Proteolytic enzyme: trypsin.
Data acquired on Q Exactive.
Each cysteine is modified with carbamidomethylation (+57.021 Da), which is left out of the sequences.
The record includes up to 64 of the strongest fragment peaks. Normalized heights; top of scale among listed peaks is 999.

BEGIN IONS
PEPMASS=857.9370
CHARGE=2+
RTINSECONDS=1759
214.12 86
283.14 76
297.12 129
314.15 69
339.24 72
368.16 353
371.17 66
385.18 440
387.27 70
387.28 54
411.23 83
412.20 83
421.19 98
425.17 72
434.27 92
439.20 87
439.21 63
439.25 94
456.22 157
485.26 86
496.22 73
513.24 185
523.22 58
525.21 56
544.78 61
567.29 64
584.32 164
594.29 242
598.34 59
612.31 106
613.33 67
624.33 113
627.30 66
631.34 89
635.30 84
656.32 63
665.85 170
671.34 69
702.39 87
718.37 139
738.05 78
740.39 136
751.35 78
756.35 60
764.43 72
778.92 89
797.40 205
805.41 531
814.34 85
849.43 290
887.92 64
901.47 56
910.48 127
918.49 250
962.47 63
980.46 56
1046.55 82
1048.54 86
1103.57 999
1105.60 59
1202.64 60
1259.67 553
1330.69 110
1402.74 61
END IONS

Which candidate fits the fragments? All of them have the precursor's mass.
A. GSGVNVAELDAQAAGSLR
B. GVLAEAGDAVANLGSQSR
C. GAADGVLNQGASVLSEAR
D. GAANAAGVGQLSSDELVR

Option D: GAANAAGVGQLSSDELVR.

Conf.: confident
Fragment assignments: 214.12: GVG internal, 297.12: b4-NH3, 314.15: b4, 368.16: b5-NH3, 385.18: b5, 387.27: y3, 439.20: b6-NH3, 456.22: b6, 496.22: b7-NH3, 513.24: b7, 584.32: a8, 594.29: b8-H2O, 612.31: b8, 613.33: y5-H2O, 631.34: y5, 665.85: y13^2, 718.37: y6, 797.40: b10, 805.41: y7, 849.43: prec-NH3^2, 901.47: y8-NH3, 910.48: b11, 918.49: y8, 1046.55: y9, 1103.57: y10, 1202.64: y11, 1259.67: y12, 1330.69: y13